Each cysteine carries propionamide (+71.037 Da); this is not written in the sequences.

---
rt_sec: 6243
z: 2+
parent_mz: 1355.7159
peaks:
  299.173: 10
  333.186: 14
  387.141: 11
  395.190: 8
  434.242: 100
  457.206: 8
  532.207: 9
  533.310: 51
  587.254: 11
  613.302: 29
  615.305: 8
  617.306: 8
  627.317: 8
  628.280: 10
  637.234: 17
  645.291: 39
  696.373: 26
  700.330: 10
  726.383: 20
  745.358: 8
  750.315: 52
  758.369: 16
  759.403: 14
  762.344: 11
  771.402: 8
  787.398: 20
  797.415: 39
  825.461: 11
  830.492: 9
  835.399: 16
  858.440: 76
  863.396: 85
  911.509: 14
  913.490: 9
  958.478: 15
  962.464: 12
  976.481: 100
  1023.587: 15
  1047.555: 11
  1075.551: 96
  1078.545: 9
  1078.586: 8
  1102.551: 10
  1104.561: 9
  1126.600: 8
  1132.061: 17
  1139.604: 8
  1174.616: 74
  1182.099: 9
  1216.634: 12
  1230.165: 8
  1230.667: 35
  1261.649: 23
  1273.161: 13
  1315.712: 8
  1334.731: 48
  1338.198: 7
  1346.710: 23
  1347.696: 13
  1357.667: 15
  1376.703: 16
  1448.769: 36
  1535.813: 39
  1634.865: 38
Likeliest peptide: YSPDCIIIVVSNPVDILTYVTWK picked at isotope +1, 90%
Mods: only the fixed ones
Monoisotopic mass: 2708.4135 Da
Matched intensity: 68%
Cleavages seen: 15 of 22
Source protein: L-lactate dehydrogenase B chain (LDHB, P07195)
Taxon: Homo sapiens
Marked peaks: 333.186 [y2] | 434.242 [y3] | 533.310 [y4] | 696.373 [y5] | 797.415 [y6] | 1023.587 [y8] | 1334.731 [y11] | 1448.769 [y12] | 1535.813 [y13] | 1634.865 [y14] | 1230.165 [y21 2+] | 637.234 [b5] | 750.315 [b6] | 863.396 [b7] | 976.481 [b8] | 1075.551 [b9] | 1174.616 [b10] | 1261.649 [b11] | 759.403 [y13-H2O 2+] | 958.478 [b8-H2O] | 1357.667 [b12-H2O] | 835.399 [a7] | 1047.555 [a9] | 1346.710 [p-NH3 2+] | 613.302 [int. PDCII] | 726.383 [int. PDCIII] | 1230.667 [y21 2+ isotope]

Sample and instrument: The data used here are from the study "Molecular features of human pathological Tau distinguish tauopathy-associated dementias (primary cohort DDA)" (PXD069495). The sample derives from Homo sapiens. Conditions of this sample: material: cerebral cortex; clinical group: Alzheimer disease; extract: sarkosyl-insoluble fraction. Proteins were subjected to digestion with trypsin. Spectra were acquired on timsTOF Pro.